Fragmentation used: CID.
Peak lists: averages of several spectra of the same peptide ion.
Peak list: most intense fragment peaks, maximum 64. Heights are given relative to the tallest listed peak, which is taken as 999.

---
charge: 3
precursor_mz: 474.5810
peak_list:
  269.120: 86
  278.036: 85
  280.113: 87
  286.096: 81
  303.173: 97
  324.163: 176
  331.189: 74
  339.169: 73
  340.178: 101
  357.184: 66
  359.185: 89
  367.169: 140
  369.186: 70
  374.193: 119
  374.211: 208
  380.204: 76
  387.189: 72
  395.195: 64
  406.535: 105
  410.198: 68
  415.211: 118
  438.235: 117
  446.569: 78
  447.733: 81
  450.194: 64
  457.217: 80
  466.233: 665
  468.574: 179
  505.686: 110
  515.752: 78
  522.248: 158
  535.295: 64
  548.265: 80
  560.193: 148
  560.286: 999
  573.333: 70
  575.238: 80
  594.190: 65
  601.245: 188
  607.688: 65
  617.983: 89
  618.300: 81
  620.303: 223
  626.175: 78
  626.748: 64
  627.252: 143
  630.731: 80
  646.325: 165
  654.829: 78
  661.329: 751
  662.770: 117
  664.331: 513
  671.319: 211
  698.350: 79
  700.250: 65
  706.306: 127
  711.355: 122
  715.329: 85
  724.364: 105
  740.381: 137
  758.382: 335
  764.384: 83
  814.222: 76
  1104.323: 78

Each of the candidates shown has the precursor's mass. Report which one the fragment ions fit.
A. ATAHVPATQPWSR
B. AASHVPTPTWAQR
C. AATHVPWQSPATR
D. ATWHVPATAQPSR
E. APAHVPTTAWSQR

B, namely AASHVPTPTWAQR.

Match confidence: confident
Fragment annotation:
ion	m/z
y2	303.173
y3	374.211
y4	560.286
y5	661.329
y6	758.382
b4	367.169
b5	466.233
b7	664.331
y3-NH3	357.184
y6-H2O	740.381
b7-H2O	646.325
b10-H2O^2	515.752
a4	339.169
a5	438.235
precursor-H2O^3	468.574
precursor^2	711.355
internal SHV	324.163
internal ASHV	395.195